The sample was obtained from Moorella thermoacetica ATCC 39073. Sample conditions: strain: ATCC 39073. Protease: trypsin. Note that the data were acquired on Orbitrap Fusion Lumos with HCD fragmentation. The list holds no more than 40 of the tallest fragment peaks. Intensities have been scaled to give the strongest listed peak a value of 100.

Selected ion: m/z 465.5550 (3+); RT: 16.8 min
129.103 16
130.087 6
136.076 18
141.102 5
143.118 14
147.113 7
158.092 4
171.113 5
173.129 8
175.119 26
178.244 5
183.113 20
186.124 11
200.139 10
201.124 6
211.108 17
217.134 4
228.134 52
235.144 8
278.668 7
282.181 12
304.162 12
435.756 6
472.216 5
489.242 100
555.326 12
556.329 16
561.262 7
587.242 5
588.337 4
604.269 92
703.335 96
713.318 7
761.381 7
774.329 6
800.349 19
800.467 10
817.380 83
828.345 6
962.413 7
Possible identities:
- GIYVSTGSAC[+57.0215]HSR | 90%
Explained intensity: 23%; Bonds covered: 4 of 12; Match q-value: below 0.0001
Fragment ions:
m/z 136.076: Imm-Y
m/z 143.118: a2+
m/z 158.092: y1-NH3+
m/z 171.113: b2+
m/z 175.119: y1+
m/z 604.269: y11-NH3++
m/z 774.329: y7+
m/z 962.413: y9+